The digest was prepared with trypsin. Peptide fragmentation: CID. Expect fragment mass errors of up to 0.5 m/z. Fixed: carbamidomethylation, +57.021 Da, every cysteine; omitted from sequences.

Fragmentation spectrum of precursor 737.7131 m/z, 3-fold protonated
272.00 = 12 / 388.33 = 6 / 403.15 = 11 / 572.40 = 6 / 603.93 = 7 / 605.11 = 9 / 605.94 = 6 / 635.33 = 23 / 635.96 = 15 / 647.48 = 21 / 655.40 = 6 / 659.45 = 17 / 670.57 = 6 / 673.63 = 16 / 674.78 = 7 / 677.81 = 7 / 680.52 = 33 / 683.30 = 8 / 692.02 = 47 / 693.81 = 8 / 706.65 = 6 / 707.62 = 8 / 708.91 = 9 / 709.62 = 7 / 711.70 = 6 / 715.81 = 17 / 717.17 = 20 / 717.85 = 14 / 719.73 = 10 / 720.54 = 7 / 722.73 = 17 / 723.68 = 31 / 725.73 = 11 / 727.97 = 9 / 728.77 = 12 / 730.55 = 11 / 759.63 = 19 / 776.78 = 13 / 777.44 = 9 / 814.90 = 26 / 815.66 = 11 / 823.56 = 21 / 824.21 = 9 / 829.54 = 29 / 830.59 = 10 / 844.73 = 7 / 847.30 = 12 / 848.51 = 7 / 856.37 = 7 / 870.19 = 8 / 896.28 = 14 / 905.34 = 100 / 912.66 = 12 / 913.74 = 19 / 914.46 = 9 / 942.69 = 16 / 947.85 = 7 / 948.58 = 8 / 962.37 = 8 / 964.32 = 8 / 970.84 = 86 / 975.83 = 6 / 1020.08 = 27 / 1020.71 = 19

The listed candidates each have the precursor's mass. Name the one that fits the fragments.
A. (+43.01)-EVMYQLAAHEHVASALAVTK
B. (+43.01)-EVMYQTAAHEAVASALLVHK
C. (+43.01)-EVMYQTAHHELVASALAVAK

Answer: C
Matched b and y ions per candidate: 8 for A, 14 for B and 23 for C.

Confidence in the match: highly likely, 85%
Fragment ions:
ion	m/z
b2+	272.00
y4+	388.33
b3+	403.15
y6+	572.40
y17+++	603.93
y12++	605.11
b10++	635.33
y18+++	647.48
y7+	659.45
y13++	673.63
y19+++	680.52
b11++	692.02
y14++	708.91
y8+	730.55
y15++	759.63
b13++	776.78
y16++	823.56
y9+	829.54
y9+ 13C	830.59
y17++	905.34
b16++	912.66
y10+	942.69
y18++	970.84
y19++	1020.08